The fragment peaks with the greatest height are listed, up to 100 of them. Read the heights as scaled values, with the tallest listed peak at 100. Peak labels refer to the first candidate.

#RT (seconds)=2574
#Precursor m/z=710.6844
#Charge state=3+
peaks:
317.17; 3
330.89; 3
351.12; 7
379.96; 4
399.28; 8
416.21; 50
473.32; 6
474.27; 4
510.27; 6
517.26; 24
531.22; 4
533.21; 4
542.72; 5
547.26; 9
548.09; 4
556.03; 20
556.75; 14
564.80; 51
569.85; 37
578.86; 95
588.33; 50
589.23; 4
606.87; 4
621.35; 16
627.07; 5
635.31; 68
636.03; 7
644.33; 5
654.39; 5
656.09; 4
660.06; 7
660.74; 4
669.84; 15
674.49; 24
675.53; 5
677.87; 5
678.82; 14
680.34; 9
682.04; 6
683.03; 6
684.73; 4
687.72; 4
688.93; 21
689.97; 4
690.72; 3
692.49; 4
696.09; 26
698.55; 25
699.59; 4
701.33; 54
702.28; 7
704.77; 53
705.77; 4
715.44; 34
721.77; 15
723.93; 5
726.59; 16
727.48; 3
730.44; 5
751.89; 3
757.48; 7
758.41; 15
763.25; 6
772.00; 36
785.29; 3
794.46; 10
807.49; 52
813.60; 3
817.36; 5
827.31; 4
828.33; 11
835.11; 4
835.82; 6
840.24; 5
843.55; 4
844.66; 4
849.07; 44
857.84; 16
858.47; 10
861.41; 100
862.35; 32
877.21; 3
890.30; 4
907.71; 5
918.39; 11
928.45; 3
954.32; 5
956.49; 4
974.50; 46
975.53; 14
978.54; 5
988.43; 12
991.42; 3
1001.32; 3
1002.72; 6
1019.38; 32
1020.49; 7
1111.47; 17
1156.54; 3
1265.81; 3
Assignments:
517.26: y5
588.33: y6 +A
861.41: y8 +C(+57.02)L
974.50: y9 +L
1111.47: y10 +H
556.75: y10^2
606.87: y11^2 +T
317.17: b1 +(+229.16)-S
644.33: b4 +VNN
758.41: b6 +GG
918.39: b7 +C(+57.02)
1019.38: b8 +T
1156.54: b9 +H
578.86: b9^2
635.31: b10^2 +L
772.00: b12^2 +C(+57.02)L
807.49: b13^2 +A
978.54: b17^2
547.26: y10-H2O^2
569.85: b9-H2O^2
416.21: y4 or b2
701.33: y7 or b5
715.44: y13^2 or b11^2
849.07: b14-H2O^2 or y16-H2O^2
857.84: y16^2 or b14^2
704.77: p-H2O^3
589.23: y6 isotope
862.35: y8 isotope
975.53: y9 isotope
1020.49: b8 isotope
First choice: (+229.16)-SVNNGGC(+57.02)THLC(+57.02)LATPGSR
Match probability: 0.99
Competing matches: none in contention
Modifications: a TMT 6/10/11-plex tag on the N-terminus, carbamidomethylation on C7 and carbamidomethylation on C11 | Elemental formula: C83[13C]4H145N28[15N]O29S2 | Calculated mass: 2129.0309 Da | Backbone bonds with an ion: 10 of 17 | Neutral mass: 2129.031 Da

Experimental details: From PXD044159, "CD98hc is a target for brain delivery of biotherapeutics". Organism: Homo sapiens. Digestion of the proteins employed trypsin. Fragmentation by CID; spectra measured on Orbitrap Fusion. Fragment m/z values are accurate only to about 0.5.